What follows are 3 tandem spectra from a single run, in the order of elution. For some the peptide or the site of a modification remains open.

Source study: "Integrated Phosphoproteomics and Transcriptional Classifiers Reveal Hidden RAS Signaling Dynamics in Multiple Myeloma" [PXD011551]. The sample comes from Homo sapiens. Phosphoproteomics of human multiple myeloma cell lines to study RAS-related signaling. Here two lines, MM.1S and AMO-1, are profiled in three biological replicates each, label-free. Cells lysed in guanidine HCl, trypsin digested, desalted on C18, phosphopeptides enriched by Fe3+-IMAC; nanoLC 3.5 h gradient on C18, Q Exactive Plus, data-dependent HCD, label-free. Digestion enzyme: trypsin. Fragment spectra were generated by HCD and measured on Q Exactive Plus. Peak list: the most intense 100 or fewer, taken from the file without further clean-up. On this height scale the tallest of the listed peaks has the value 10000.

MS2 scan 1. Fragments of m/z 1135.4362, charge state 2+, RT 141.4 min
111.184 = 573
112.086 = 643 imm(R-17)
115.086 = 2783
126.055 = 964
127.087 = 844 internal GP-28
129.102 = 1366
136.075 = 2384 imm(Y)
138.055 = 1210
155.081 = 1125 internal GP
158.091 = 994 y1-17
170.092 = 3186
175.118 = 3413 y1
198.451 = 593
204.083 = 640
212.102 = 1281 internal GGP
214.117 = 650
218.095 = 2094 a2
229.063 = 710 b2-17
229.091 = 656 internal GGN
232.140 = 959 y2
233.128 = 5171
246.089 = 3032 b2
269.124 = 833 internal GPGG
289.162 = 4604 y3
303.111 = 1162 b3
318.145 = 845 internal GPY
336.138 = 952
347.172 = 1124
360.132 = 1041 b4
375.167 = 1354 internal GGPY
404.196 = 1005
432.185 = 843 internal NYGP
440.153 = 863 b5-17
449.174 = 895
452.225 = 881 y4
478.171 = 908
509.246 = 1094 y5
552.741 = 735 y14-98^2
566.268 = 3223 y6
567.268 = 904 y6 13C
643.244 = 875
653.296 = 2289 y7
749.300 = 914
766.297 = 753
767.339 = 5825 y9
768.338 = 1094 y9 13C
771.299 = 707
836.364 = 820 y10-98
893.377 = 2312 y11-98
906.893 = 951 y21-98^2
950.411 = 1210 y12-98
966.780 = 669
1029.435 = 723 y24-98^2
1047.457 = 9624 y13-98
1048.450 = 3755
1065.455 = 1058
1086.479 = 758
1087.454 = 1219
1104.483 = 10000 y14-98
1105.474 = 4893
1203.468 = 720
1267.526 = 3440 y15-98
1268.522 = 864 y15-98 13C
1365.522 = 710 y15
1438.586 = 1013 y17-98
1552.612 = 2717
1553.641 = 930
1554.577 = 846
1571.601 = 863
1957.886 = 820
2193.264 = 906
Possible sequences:
  NMGGPYGGGNYGPGGS[+79.9663]GGSGGYGGR (confident)
Modified residues: phosphorylation on S16
Precursor error: -2.9 ppm
Bonds covered: 12 of 24
Species: Homo sapiens

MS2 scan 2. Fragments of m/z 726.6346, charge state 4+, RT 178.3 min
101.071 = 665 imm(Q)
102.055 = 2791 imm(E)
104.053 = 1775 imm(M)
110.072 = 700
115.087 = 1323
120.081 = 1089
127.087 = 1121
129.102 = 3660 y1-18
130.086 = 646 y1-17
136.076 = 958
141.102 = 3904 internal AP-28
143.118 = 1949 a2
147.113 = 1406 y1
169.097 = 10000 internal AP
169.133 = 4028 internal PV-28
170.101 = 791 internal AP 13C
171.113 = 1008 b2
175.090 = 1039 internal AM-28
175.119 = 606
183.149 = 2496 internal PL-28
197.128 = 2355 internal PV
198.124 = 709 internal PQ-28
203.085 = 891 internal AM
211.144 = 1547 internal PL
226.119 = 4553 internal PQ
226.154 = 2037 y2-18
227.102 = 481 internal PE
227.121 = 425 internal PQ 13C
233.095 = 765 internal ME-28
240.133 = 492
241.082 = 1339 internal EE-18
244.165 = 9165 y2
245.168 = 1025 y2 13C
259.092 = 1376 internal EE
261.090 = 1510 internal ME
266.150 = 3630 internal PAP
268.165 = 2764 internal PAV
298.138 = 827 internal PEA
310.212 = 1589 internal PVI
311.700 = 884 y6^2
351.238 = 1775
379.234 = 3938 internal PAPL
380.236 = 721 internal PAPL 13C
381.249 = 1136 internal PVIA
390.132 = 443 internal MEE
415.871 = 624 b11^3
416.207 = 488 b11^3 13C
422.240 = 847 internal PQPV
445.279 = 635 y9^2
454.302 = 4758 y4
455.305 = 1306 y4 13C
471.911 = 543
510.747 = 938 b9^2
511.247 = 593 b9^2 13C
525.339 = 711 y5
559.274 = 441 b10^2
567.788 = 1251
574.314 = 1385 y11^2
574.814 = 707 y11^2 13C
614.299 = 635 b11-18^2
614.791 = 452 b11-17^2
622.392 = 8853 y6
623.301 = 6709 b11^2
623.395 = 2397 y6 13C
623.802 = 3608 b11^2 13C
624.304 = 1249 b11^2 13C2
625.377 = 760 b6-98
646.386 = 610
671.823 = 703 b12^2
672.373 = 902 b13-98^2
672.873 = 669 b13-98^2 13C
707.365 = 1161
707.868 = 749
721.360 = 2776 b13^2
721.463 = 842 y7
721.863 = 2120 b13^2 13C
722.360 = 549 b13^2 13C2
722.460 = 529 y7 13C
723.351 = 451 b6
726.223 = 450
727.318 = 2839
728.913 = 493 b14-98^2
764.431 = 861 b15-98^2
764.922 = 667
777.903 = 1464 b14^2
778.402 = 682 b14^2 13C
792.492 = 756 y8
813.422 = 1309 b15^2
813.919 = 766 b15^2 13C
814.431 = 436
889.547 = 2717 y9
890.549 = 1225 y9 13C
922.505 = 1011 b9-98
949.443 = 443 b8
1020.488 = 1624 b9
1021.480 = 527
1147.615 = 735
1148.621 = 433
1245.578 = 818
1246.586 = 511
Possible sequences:
  AVTKRS[+79.9663]PEAPQPVIAMEEPAVPAPLPK (leaning)
  AVT[+79.9663]KRSPEAPQPVIAMEEPAVPAPLPK (doubtful)
Too few site-determining ions to place the modification firmly.
Species: Homo sapiens

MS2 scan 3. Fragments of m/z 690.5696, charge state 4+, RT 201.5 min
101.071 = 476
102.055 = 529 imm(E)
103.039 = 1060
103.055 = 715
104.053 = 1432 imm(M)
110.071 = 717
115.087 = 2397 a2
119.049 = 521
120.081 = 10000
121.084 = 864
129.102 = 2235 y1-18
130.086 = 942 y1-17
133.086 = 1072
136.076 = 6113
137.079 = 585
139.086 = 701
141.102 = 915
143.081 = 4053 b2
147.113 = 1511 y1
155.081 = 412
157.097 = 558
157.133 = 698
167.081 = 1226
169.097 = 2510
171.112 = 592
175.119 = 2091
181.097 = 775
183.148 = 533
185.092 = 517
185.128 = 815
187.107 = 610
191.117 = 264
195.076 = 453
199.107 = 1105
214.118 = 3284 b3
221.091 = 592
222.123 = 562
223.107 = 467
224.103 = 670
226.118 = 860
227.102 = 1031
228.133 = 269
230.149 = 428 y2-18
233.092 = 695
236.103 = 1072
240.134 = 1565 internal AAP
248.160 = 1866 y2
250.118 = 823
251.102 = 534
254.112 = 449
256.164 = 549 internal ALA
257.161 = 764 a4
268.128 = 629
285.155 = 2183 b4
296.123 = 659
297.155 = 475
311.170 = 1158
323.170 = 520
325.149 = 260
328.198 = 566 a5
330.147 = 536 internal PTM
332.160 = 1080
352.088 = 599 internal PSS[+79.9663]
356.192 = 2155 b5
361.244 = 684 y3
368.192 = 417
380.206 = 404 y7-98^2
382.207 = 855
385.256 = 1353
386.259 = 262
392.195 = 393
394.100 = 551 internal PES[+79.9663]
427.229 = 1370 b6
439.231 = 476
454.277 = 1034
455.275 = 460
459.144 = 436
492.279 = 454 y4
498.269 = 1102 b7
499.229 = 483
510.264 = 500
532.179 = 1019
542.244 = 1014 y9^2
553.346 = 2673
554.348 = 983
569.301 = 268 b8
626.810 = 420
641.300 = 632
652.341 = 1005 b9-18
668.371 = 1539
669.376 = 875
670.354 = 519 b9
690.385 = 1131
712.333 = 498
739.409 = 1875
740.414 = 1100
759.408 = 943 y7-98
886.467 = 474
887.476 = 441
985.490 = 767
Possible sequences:
  AAAAAAAATMALAAPSS[+79.9663]PTPES[+79.9663]PTMLTK (tentative)
  AAAAAAAATMALAAPS[+79.9663]SPTPES[+79.9663]PTMLTK (doubtful)
  AAAAAAAATMALAAPSSPT[+79.9663]PES[+79.9663]PTMLTK (doubtful)
Too few site-determining ions to place the modification firmly.
Species: Homo sapiens